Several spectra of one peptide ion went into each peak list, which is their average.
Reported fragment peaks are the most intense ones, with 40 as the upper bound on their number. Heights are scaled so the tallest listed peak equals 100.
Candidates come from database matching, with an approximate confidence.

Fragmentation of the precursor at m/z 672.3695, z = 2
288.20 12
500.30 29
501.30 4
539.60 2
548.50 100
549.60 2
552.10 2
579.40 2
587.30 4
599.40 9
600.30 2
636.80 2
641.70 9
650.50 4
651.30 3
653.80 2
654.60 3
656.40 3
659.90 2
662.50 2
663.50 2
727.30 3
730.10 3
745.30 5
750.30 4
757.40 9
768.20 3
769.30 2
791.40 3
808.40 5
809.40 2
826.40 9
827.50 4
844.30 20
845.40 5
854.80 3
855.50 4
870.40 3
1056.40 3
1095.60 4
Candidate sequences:
#1 TFPQLSAVPDIR: secure
Elemental formula: C61H98N16O18; Intensity explained: 76%
Ions assigned:
- y2, 288.20
- y4, 500.30
- y5, 599.40
- y7, 757.40
- y8, 870.40
- y10, 1095.60
- y10 2+, 548.50
- b5, 587.30
- b7, 745.30
- b8, 844.30
- b10, 1056.40
- b6-H2O, 656.40
- b7-H2O, 727.30
- b8-H2O, 826.40
- precursor-H2O 2+, 663.50
- y4 isotope, 501.30
- y5 isotope, 600.30
- b8 isotope, 845.40

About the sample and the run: Organism of origin: Rattus norvegicus. The experiment used CID for fragmentation. Fragment tolerance: 0.5 m/z.